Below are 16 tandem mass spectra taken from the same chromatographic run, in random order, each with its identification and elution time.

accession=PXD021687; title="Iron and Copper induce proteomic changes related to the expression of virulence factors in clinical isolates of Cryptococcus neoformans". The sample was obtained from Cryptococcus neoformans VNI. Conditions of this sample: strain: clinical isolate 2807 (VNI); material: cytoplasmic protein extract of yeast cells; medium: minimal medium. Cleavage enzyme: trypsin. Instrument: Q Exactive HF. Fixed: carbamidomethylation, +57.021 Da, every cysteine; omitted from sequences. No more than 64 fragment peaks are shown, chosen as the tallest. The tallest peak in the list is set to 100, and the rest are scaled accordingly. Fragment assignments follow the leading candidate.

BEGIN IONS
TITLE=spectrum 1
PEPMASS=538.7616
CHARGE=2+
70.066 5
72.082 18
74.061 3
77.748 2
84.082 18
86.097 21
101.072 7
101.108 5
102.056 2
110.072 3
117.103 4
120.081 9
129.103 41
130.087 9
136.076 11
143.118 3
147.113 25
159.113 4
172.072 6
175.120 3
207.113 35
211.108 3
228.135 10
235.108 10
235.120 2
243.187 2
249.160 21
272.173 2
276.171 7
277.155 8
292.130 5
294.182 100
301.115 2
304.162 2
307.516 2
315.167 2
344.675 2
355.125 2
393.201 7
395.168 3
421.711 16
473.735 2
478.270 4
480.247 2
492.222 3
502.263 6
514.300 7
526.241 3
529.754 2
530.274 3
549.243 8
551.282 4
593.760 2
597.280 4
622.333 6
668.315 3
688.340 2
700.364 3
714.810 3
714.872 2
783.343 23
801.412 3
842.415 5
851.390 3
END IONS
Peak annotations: immonium P at 70.066; immonium K-NH3 at 84.082; immonium K at 101.108; immonium H at 110.072; immonium F at 120.081; y_1-H2O at 129.103; y_1-NH3 at 130.087; y_1 at 147.113; a_2 at 207.113; b_2 at 235.108; int PH at 235.120; y_2-H2O at 276.171; y_2-NH3 at 277.155; b_3 at 292.130; y_2 at 294.182; y_6++ at 344.675; y_7++ at 393.201; int HAAD at 395.168; y_8++ at 421.711; y_4 at 480.247; int PHAAD at 492.222; b_5 at 526.241; precursor-H2O++ at 529.754; y_5 at 551.282; b_6 at 597.280; b_7 at 668.315; y_6 at 688.340; b_8 at 783.343; y_8 at 842.415
Sequence: SFGPHAADFK
Match confidence: near certain
Recorded at 38.4 min

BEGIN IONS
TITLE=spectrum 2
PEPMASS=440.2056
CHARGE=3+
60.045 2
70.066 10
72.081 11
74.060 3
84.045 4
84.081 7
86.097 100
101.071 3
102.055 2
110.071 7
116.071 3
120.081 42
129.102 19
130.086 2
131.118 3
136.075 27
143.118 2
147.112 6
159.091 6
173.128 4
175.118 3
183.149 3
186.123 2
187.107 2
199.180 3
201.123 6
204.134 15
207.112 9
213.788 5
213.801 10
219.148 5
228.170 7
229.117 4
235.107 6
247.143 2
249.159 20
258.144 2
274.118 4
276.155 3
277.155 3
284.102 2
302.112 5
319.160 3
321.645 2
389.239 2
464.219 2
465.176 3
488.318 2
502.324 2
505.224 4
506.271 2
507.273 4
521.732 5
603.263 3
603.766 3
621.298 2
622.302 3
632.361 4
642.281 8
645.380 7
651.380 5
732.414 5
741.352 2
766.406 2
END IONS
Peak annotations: immonium V at 72.081; y_1++ at 74.060; immonium K-NH3 at 84.081; immonium L/I at 86.097; immonium H at 110.071; y_1-H2O at 129.102; y_1-NH3 at 130.086; immonium Y at 136.075; y_1 at 147.112; immonium W at 159.091; y_2-H2O at 186.123; y_2-NH3 at 187.107; y_2 at 204.134; a_2 at 249.159; int DW-CO at 274.118; b_2 at 277.155; int DW at 302.112; y_3 at 319.160; y_6++ at 321.645; y_8++ at 464.219; int YDW at 465.176; y_5 at 505.224; y_9++ at 521.732; y_10++ at 603.263; y_10++ isotope at 603.766; y_6 at 642.281; y_7 at 741.352
Sequence: LYDWVHADDGK
Match confidence: near certain
Recorded at 59.1 min

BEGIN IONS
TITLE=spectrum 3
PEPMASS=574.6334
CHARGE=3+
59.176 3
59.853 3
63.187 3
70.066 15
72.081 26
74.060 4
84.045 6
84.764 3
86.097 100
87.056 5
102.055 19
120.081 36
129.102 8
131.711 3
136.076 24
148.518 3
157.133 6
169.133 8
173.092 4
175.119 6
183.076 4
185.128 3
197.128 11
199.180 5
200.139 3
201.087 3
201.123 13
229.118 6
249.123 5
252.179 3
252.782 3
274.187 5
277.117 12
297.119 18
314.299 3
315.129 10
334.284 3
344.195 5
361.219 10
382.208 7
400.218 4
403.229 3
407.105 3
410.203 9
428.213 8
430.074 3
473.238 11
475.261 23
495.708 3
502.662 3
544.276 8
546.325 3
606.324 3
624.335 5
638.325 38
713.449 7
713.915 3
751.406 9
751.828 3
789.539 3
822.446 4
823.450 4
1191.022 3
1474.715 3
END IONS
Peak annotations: immonium P at 70.066; immonium V at 72.081; immonium E-H2O at 84.045; immonium L/I at 86.097; immonium N at 87.056; a_1 at 102.055; immonium F at 120.081; immonium Y at 136.076; int AL-CO at 157.133; int PV-CO at 169.133; a_2 at 173.092; y_1 at 175.119; b_2-H2O at 183.076; int AL at 185.128; int PV at 197.128; b_2 at 201.087; int FE-CO at 249.123; y_2 at 274.187; int FE at 277.117; b_3-H2O at 297.119; b_3 at 315.129; y_3-NH3 at 344.195; y_3 at 361.219; a_4 at 400.218; b_4-H2O at 410.203; b_4 at 428.213; int PVFE at 473.238; y_4 at 475.261; int PVFEA at 544.276; b_6-H2O at 606.324; b_6 at 624.335; y_5 at 638.325; y_6 at 751.406; y_7 at 822.446; y_7 isotope at 823.450
Sequence: EANLPVFEALYNSVR
Match confidence: near certain
Recorded at 129.4 min

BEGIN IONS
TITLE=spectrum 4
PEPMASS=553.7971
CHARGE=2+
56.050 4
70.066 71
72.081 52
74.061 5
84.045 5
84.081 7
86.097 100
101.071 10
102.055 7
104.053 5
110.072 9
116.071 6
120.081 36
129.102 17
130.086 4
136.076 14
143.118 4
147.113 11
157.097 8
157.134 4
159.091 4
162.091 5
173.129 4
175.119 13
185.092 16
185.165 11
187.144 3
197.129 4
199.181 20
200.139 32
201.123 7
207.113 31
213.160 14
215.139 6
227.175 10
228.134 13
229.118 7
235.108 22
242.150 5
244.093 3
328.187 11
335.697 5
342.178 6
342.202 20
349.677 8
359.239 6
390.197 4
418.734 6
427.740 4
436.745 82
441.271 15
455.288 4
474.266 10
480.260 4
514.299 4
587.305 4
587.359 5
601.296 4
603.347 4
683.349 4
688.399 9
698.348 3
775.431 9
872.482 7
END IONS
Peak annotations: immonium P at 70.066; immonium T at 74.061; immonium L/I at 86.097; immonium F at 120.081; int SP-CO at 157.097; y_1 at 175.119; int SP at 185.092; int TL-CO at 187.144; int TL-H2O at 197.129; int LD-CO at 201.123; a_2 at 207.113; int TL at 215.139; int LD at 229.118; b_2 at 235.108; y_6-H2O++ at 335.697; y_3 at 359.239; y_8-H2O++ at 427.740; y_8++ at 436.745; y_4 at 474.266; y_9++ at 480.260; y_6 at 688.399; y_7 at 775.431; y_8 at 872.482
Sequence: FSPSTLDAIR
Match confidence: near certain
Recorded at 70.4 min

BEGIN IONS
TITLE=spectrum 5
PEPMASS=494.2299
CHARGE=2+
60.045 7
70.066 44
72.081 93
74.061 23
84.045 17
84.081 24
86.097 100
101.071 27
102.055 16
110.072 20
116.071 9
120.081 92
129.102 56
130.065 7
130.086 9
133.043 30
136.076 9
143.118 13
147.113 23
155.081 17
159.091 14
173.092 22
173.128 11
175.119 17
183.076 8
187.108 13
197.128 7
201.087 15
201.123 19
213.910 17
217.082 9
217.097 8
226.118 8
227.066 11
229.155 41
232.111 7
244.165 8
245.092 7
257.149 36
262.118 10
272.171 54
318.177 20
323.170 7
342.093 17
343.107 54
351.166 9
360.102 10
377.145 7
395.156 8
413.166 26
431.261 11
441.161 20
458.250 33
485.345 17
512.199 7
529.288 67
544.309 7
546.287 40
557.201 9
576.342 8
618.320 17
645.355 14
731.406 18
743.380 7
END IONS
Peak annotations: immonium P at 70.066; immonium V at 72.081; immonium E-H2O at 84.045; a_1 at 102.055; immonium W at 159.091; y_1 at 175.119; a_2 at 217.082; b_2-H2O at 227.066; y_2 at 272.171; b_3-H2O at 342.093; b_3 at 360.102; b_4-H2O at 441.161; y_3 at 458.250; b_5-H2O at 512.199; y_4 at 529.288; y_6 at 743.380
Sequence: EDDVAWPR
Match confidence: near certain
Recorded at 56.2 min

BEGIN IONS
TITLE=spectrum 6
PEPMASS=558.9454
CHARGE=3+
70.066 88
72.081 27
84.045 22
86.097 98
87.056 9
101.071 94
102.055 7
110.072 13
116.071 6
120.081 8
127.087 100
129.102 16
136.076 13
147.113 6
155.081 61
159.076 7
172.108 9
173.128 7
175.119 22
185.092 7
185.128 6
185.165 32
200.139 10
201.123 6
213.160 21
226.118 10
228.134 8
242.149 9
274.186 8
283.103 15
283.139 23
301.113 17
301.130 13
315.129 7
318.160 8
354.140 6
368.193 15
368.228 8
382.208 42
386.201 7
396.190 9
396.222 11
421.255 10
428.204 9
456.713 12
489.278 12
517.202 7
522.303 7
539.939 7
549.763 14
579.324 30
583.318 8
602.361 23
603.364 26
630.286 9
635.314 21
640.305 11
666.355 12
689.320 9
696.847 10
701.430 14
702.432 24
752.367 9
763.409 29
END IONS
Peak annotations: immonium P at 70.066; immonium V at 72.081; immonium Q-NH3 at 84.045; immonium L/I at 86.097; immonium Q at 101.071; immonium H at 110.072; immonium F at 120.081; a_2 at 127.087; immonium Y at 136.076; b_2 at 155.081; int GT at 159.076; y_1 at 175.119; int PS at 185.092; int PQ at 226.118; int QL at 242.149; y_2 at 274.186; b_3 at 283.139; int YH at 301.130; int HTD at 354.140; a_4 at 368.228; y_7++ at 382.208; b_4 at 396.222; y_3 at 421.255; b_8++ at 456.713; int YHTD at 517.202; y_4 at 522.303; y_14+++ at 539.939; y_5 at 579.324; y_11++ at 640.305; y_6 at 666.355; y_12++ at 696.847; y_13-NH3++ at 752.367; y_7 at 763.409
Sequence: GPQLYHTDPSGTFVR
Match confidence: near certain
Further peaks fit a co-eluting peptide: EGNIVLNTVR/2 at m/z 557.82, with b_3 at 301.113; y_4 at 489.278; y_5 at 602.361; y_6 at 701.430
Recorded at 57.6 min

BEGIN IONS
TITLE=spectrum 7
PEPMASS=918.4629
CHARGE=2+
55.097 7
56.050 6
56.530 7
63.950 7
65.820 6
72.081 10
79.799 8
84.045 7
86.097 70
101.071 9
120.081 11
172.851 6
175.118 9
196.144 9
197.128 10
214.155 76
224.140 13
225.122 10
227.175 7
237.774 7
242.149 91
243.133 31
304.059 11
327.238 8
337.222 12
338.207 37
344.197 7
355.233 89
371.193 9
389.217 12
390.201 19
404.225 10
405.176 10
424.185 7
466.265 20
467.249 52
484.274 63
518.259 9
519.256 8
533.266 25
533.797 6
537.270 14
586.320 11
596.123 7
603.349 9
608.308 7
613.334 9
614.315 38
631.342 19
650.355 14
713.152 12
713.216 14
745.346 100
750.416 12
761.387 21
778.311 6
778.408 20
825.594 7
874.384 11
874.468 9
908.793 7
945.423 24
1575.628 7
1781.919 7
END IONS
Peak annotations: immonium E-H2O at 84.045; immonium L/I at 86.097; a_1 at 101.071; immonium F at 120.081; y_1 at 175.118; a_2 at 214.155; b_2-H2O at 224.140; b_2-NH3 at 225.122; int LL at 227.175; b_2 at 242.149; int LE at 243.133; a_3 at 327.238; b_3-H2O at 337.222; b_3-NH3 at 338.207; b_3 at 355.233; int LEF at 390.201; y_3 at 404.225; int EFF at 424.185; b_4-H2O at 466.265; b_4-NH3 at 467.249; b_4 at 484.274; y_4 at 533.266; int LEFF at 537.270; a_5 at 603.349; b_5-H2O at 613.334; b_5-NH3 at 614.315; b_5 at 631.342; y_6 at 745.346; a_6 at 750.416; b_6-NH3 at 761.387; b_6 at 778.408; y_7 at 874.384; b_7-NH3 at 874.468; y_8 at 945.423
Sequence: QLLEFFIAEPDEQTR
Match confidence: near certain
Recorded at 119.5 min

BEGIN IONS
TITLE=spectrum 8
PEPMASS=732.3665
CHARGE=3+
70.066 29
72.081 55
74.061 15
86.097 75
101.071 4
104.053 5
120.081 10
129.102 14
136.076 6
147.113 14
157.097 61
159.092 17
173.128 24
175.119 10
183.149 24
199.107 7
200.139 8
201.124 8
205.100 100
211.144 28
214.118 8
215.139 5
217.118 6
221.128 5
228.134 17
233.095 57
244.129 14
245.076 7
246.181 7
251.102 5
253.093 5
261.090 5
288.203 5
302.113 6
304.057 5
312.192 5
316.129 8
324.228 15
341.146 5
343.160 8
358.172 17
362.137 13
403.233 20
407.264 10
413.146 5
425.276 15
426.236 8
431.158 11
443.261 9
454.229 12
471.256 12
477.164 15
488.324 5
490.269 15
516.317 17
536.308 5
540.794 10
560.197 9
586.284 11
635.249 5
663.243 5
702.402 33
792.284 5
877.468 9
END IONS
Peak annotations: immonium P at 70.066; a_1 at 74.061; immonium L/I at 86.097; immonium M at 104.053; immonium W at 159.092; y_1 at 175.119; int PI-CO at 183.149; int TP at 199.107; a_2 at 205.100; int PI at 211.144; int IT at 215.139; b_2 at 233.095; int ED at 245.076; int ME at 261.090; y_2 at 288.203; int DW at 302.113; int ITP at 312.192; int WE at 316.129; int PII at 324.228; int PNE at 341.146; b_3 at 362.137; int EDW-H2O at 413.146; int PIIT at 425.276; int ITPN at 426.236; int EDW at 431.158; b_4 at 477.164; y_8++ at 490.269; y_9++ at 540.794; int EDWE at 560.197; a_5 at 635.249; b_5 at 663.243; y_12++ at 702.402; b_6 at 792.284
Sequence: TMEDWEPIITPNETHLLR
Match confidence: near certain
Recorded at 104.0 min

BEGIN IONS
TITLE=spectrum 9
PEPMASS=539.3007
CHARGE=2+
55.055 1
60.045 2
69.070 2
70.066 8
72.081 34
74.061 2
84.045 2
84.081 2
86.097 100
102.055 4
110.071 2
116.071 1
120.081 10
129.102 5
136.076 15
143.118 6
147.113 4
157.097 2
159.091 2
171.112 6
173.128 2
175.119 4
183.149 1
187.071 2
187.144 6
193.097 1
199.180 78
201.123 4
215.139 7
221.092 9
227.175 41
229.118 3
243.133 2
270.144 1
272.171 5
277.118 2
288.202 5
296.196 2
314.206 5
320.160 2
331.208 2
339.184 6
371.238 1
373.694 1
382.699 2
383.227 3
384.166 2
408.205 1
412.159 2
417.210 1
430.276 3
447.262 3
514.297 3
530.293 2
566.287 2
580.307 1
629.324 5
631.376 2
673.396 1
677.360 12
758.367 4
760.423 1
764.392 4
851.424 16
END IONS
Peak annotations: immonium S at 60.045; immonium P at 70.066; immonium E-H2O at 84.045; immonium L/I at 86.097; immonium E at 102.055; immonium Y at 136.076; int LS-CO at 173.128; y_1 at 175.119; a_2 at 199.180; int LS at 201.123; int EI-CO at 215.139; b_2 at 227.175; int EI at 243.133; y_2 at 288.202; b_3-H2O at 296.196; b_3 at 314.206; y_5++ at 339.184; y_6-H2O++ at 373.694; y_6++ at 382.699; b_4-H2O at 383.227; y_7-H2O++ at 417.210; precursor-H2O++ at 530.293; y_4 at 580.307; y_5 at 677.360; y_6 at 764.392; y_7 at 851.424
Sequence: ILSSPYEIR
Match confidence: near certain
Recorded at 63.5 min

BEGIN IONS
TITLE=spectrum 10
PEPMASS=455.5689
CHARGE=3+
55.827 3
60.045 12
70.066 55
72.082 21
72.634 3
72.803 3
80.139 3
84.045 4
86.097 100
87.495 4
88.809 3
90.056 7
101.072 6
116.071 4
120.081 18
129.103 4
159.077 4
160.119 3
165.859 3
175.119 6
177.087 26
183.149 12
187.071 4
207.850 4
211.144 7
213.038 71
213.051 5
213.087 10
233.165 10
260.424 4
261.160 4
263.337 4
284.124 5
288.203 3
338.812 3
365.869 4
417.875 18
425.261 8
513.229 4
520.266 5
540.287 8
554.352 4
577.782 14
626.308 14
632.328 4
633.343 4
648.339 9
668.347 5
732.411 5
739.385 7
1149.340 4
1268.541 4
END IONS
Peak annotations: immonium P at 70.066; immonium Q-NH3 at 84.045; immonium L/I at 86.097; immonium Q at 101.072; int DA-CO at 159.077; y_1 at 175.119; a_2 at 183.149; int DA at 187.071; b_2 at 211.144; int PD at 213.087; int PDA at 284.124; y_2 at 288.203; y_11+++ at 417.875; y_3 at 425.261; int PDATQ at 513.229; y_9++ at 520.266; y_4 at 540.287; y_10++ at 577.782; b_6 at 626.308; y_5 at 668.347; y_6 at 739.385
Sequence: LPDATQAQDHLR
Match confidence: near certain
Recorded at 39.5 min

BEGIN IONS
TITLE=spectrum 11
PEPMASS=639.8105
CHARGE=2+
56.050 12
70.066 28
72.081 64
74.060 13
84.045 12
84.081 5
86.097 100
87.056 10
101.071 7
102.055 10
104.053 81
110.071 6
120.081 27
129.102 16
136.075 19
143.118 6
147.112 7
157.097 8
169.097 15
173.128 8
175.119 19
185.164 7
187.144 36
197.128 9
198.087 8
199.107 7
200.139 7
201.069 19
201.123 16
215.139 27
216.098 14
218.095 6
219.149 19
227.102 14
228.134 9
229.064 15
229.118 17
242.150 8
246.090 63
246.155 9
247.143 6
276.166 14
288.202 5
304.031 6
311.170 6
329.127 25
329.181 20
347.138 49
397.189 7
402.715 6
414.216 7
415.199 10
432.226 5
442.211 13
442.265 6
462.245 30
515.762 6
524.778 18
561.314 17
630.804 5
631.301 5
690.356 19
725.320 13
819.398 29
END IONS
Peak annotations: immonium V at 72.081; immonium T at 74.060; immonium E-H2O at 84.045; immonium L/I at 86.097; immonium N at 87.056; immonium E at 102.055; immonium M at 104.053; y_1 at 175.119; int TI-CO at 187.144; int TI-H2O at 197.128; int NT-H2O at 198.087; int EV-CO at 201.123; int TI at 215.139; int NT at 216.098; a_2 at 218.095; b_2-NH3 at 229.064; int EV at 229.118; b_2 at 246.090; y_2 at 276.166; int NTI-H2O at 311.170; b_3-H2O at 329.127; int NTI at 329.181; b_3 at 347.138; int EVW-H2O at 397.189; int EVW at 415.199; b_4-H2O at 442.211; y_3 at 462.245; y_4 at 561.314; precursor-H2O++ at 630.804; precursor-NH3++ at 631.301; y_5 at 690.356; y_6 at 819.398
Sequence: MNTIEEVWTR
Match confidence: near certain
Recorded at 79.0 min

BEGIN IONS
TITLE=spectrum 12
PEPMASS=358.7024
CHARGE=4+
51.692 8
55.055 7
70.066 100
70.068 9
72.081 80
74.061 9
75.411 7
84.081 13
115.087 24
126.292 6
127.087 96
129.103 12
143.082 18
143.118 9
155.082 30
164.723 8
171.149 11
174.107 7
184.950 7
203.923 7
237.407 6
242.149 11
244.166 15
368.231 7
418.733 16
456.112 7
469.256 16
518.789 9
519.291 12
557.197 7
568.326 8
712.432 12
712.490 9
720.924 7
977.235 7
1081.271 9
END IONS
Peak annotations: immonium P at 70.066; immonium V at 72.081; y_1++ at 74.061; immonium K-NH3 at 84.081; int AA-CO at 115.087; a_2 at 127.087; y_1-H2O at 129.103; int AA at 143.082; b_2 at 155.082; int AAV at 242.149; y_2 at 244.166; y_7++ at 418.733; y_8++ at 469.256; y_9++ at 518.789; y_10++ at 568.326
Sequence: GPAAVVTHRPMAPK
Match confidence: near certain
Recorded at 29.1 min

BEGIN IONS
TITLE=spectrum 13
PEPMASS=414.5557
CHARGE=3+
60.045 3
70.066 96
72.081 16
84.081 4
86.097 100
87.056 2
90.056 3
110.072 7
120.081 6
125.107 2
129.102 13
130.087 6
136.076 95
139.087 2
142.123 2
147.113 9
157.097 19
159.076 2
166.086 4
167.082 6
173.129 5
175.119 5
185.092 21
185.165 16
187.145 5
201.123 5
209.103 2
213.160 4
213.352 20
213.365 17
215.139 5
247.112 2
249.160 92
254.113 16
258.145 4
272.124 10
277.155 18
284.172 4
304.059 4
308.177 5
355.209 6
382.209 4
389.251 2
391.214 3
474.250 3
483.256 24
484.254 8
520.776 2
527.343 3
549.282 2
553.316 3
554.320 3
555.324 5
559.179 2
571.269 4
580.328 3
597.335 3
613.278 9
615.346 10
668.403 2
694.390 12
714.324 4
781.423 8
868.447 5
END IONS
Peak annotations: immonium S at 60.045; immonium P at 70.066; immonium K-NH3 at 84.081; immonium L/I at 86.097; immonium H at 110.072; y_1-H2O at 129.102; y_1-NH3 at 130.087; immonium Y at 136.076; y_1 at 147.113; int PS-CO at 157.097; int PS-H2O at 167.082; int PS at 185.092; int AH at 209.103; a_2 at 249.160; int PSS-H2O at 254.113; int PSS at 272.124; b_2 at 277.155; y_2 at 284.172; y_3 at 355.209; y_7-H2O++ at 382.209; y_7++ at 391.214; y_9-H2O++ at 474.250; y_9++ at 483.256; y_4 at 484.254; y_5 at 597.335; y_6 at 694.390; y_7 at 781.423; y_8 at 868.447
Sequence: LYPSSPLEAHK
Match confidence: near certain
Recorded at 42.3 min

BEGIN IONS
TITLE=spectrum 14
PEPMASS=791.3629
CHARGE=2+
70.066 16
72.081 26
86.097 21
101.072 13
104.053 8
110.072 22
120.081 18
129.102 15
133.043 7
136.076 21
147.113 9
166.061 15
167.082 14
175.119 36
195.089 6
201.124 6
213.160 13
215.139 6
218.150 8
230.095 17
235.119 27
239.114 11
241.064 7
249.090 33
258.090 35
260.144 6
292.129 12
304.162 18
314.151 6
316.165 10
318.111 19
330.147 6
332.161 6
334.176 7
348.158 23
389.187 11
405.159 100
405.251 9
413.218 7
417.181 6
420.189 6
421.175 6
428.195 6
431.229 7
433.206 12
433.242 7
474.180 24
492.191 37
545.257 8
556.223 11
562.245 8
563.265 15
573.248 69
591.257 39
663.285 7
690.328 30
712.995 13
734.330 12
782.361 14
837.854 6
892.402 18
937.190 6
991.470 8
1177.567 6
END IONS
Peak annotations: immonium P at 70.066; immonium V at 72.081; immonium F at 120.081; a_1 at 133.043; y_1 at 175.119; a_2 at 230.095; b_2 at 258.090; y_2 at 304.162; int PFS-H2O at 314.151; int FSV-H2O at 316.165; int PFS at 332.161; int FSV at 334.176; b_3 at 405.159; int PFSV at 431.229; y_3 at 433.206; int FSVV at 433.242; b_4-H2O at 474.180; b_4 at 492.191; y_4 at 562.245; a_5 at 563.265; b_5-H2O at 573.248; b_5 at 591.257; b_6 at 690.328; y_6 at 734.330; precursor-H2O++ at 782.361; y_8 at 892.402; y_9 at 991.470; y_11 at 1177.567
Sequence: CPFSVVGTATEEER
Match confidence: near certain
Recorded at 67.5 min

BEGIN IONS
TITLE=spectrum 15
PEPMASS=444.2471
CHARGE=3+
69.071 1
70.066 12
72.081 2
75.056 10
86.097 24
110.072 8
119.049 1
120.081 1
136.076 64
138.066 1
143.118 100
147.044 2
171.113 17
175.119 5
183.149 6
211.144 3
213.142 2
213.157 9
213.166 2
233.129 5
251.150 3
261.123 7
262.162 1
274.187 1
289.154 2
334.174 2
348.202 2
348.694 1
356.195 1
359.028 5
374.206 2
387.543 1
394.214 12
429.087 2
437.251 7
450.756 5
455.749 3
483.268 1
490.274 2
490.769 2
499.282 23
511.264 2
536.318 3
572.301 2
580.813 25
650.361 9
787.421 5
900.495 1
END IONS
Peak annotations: immonium P at 70.066; immonium V at 72.081; immonium L/I at 86.097; immonium H at 110.072; immonium Y at 136.076; a_2 at 143.118; b_2 at 171.113; y_1 at 175.119; int PL-CO at 183.149; int PL at 211.144; int YP-CO at 233.129; int LH at 251.150; int YP at 261.123; y_2 at 274.187; b_3 at 334.174; int PLH at 348.202; int IYP at 374.206; y_9+++ at 387.543; y_6++ at 394.214; y_3 at 437.251; y_7++ at 450.756; y_8-NH3++ at 490.769; y_8++ at 499.282; int YPLH at 511.264; y_4 at 536.318; y_9-NH3++ at 572.301; y_9++ at 580.813; y_5 at 650.361; y_6 at 787.421
Sequence: GIYPLHNVYVR
Match confidence: near certain
Recorded at 62.0 min

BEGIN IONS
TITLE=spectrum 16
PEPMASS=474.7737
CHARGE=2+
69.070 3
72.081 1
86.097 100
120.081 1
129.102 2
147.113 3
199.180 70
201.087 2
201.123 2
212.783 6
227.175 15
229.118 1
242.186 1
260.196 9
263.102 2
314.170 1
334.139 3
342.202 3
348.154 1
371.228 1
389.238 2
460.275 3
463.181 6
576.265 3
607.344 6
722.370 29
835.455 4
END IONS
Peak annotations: immonium L/I at 86.097; immonium F at 120.081; y_1-H2O at 129.102; y_1 at 147.113; a_2 at 199.180; int AE at 201.087; int ID-CO at 201.123; b_2 at 227.175; int ID at 229.118; y_2-H2O at 242.186; y_2 at 260.196; int DF at 263.102; int AEL at 314.170; int DFA at 334.139; b_3 at 342.202; int FAE at 348.154; y_3-H2O at 371.228; y_3 at 389.238; y_4 at 460.275; int DFAE at 463.181; y_5 at 607.344; y_6 at 722.370; y_7 at 835.455
Sequence: IIDFAELK
Match confidence: near certain
Recorded at 82.7 min